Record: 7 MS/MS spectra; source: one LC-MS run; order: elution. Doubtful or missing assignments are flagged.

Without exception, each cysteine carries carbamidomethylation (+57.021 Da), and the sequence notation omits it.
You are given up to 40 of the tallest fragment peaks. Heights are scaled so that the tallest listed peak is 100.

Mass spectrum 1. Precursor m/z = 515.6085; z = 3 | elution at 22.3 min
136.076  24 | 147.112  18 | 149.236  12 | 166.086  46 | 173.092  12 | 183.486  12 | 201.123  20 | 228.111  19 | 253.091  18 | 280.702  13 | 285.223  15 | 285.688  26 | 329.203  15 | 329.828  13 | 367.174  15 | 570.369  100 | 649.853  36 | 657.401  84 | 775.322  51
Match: VM(+15.99)GEVENISPGLKR (prob. 90%)
Matched peaks: 570.369 [y5], 285.688 [y5²⁺], 657.401 [y6], 329.203 [y6²⁺], 649.853 [y12²⁺], 775.322 [b7], 201.123 [int(IS)]

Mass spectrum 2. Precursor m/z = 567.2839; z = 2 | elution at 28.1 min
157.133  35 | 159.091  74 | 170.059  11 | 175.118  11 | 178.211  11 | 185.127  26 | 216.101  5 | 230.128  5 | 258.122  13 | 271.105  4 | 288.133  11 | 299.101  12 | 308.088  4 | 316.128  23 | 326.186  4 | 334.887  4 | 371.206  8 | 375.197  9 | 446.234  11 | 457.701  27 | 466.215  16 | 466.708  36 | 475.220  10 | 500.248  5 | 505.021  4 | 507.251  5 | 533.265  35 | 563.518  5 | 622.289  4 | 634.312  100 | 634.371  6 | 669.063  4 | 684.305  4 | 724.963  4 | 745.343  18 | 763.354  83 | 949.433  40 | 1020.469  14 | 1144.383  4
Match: LAWETSAAER (prob. 99%)
Matched peaks: 175.118 [y1], 375.197 [y3], 446.234 [y4], 533.265 [y5], 634.312 [y6], 763.354 [y7], 949.433 [y8], 475.220 [y8²⁺], 1020.469 [y9], 185.127 [b2], 371.206 [b3], 500.248 [b4], 745.343 [y7-H2O], 466.215 [y8-H2O²⁺], 466.708 [y8-NH3²⁺], 157.133 [a2], 230.128 [int(AW-CO)], 258.122 [int(AW)], 288.133 [int(WE-CO)], 316.128 [int(WE)], 159.091 [W immonium]

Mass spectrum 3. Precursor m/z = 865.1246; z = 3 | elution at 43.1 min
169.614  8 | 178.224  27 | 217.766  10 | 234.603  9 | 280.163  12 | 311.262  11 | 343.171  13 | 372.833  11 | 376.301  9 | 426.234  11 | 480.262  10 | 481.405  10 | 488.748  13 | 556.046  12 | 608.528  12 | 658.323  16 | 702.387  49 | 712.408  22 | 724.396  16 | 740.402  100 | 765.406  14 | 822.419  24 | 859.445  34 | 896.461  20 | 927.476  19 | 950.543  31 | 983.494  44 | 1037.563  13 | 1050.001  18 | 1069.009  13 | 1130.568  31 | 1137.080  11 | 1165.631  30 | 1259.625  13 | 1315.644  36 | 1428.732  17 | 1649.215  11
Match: RADQLGVPLSQLGQFSGHGAQLSAR (prob. 90%)
Matched peaks: 702.387 [y7], 896.461 [y9], 983.494 [y10], 1130.568 [y11], 1315.644 [y13], 658.323 [y13²⁺], 1428.732 [y14], 822.419 [y16²⁺], 927.476 [y18²⁺], 343.171 [b3], 740.402 [b7], 950.543 [b9], 1037.563 [b10], 1165.631 [b11], 712.408 [a7], 859.445 [parent-NH3³⁺], 426.234 [int(PLSQ)]

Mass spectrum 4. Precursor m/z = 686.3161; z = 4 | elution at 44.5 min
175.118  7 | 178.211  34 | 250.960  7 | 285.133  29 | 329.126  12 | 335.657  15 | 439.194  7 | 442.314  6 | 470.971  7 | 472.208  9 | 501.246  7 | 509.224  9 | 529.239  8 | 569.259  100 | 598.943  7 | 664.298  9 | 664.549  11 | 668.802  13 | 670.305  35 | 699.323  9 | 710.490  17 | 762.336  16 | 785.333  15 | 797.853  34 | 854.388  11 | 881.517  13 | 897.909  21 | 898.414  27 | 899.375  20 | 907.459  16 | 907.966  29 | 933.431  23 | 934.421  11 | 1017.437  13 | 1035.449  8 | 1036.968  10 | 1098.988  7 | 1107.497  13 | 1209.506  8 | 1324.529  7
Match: APCTVNSFASLAAKDYFNDTPCHR (prob. 99%)
Matched peaks: 175.118 [y1], 472.208 [y3], 569.259 [y4], 285.133 [y4²⁺], 670.305 [y5], 335.657 [y5²⁺], 785.333 [y6], 899.375 [y7], 1209.506 [y9], 1324.529 [y10], 762.336 [y12²⁺], 797.853 [y13²⁺], 854.388 [y14²⁺], 897.909 [y15²⁺], 598.943 [y15³⁺], 933.431 [y16²⁺], 1107.497 [y19²⁺], 329.126 [b3], 529.239 [b5], 1035.449 [b10], 1036.968 [b19²⁺], 1098.988 [y19-NH3²⁺], 1017.437 [b10-H2O], 501.246 [a5], 898.414 [y15²⁺ M+1]

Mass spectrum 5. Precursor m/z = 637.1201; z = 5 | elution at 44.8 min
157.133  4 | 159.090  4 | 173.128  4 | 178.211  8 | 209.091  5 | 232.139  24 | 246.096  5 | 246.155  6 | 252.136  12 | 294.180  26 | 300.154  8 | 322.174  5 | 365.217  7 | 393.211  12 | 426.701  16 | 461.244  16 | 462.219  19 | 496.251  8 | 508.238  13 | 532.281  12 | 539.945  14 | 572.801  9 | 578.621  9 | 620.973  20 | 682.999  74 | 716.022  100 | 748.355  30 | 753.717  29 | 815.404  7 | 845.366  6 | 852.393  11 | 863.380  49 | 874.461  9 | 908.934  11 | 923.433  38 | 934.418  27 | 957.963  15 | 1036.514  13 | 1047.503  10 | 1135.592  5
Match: TGRPYYNAIVWQDTRTDSIAAALDRDGR (prob. 90%)
Matched peaks: 232.139 [y2], 252.136 [y4²⁺], 572.801 [y11²⁺], 539.945 [y15³⁺], 620.973 [y17³⁺], 682.999 [y18³⁺], 716.022 [y19³⁺], 753.717 [y20³⁺], 815.404 [y22³⁺], 852.393 [b7], 426.701 [b7²⁺], 923.433 [b8], 462.219 [b8²⁺], 1036.514 [b9], 1135.592 [b10], 300.154 [int(ALD)], 159.090 [W immonium]

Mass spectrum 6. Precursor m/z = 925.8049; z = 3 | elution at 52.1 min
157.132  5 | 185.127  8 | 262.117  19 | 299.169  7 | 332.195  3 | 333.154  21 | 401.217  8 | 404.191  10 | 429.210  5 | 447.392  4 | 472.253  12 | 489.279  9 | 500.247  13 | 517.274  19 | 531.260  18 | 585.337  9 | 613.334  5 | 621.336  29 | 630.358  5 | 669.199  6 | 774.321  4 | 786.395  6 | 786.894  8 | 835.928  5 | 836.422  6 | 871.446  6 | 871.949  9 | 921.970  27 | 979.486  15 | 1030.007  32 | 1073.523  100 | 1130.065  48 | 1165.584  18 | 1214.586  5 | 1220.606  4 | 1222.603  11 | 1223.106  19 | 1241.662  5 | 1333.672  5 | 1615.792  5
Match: LAFNAISTDTAVSQDLGVIGRDNQNR (prob. 99%)
Matched peaks: 531.260 [y4], 1241.662 [y11], 621.336 [y11²⁺], 786.395 [y14²⁺], 835.928 [y15²⁺], 871.446 [y16²⁺], 921.970 [y17²⁺], 979.486 [y18²⁺], 1030.007 [y19²⁺], 1073.523 [y20²⁺], 1130.065 [y21²⁺], 1165.584 [y22²⁺], 1222.603 [y23²⁺], 185.127 [b2], 332.195 [b3], 517.274 [b5], 630.358 [b6], 429.210 [b4-NH3], 500.247 [b5-NH3], 613.334 [b6-NH3], 157.132 [a2], 489.279 [a5], 262.117 [int(FN)], 299.169 [int(NAI)], 333.154 [int(AFN)], 404.191 [int(AFNA)], 786.894 [y14²⁺ M+1], 836.422 [y15²⁺ M+1], 871.949 [y16²⁺ M+1], 1223.106 [y23²⁺ M+1]

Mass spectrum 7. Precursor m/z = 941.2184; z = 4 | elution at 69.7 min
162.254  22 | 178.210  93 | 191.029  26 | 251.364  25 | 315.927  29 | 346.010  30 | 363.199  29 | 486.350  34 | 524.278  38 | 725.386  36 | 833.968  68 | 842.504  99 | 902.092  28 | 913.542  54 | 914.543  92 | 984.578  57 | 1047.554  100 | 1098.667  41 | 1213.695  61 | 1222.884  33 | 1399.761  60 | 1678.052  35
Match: GVANDPNQNGGYPEFLASVVGANGSVISPGPAPLDQPR (prob. 60%)
Matched peaks: 725.386 [y6], 363.199 [y6²⁺], 1047.554 [y10], 524.278 [y10²⁺]

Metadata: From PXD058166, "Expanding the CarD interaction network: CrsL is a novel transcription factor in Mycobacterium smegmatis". Sample origin: Mycolicibacterium smegmatis. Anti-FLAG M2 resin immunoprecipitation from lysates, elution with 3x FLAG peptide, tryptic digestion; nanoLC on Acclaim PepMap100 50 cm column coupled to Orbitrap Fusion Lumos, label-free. Recorded for this sample: material: cells; genotype: CarD-FLAG; treatment: anhydrotetracycline induction; dose: 1 ng/mL anhydrotetracycline; time: stationary phase (24 h); medium: Middlebrook 7H9 with 0.2% glycerol and 0.05% Tween 80; extract: anti-FLAG immunoprecipitation eluate. The digestion used trypsin. Tandem mass spectra were obtained on Orbitrap Fusion Lumos by means of HCD fragmentation.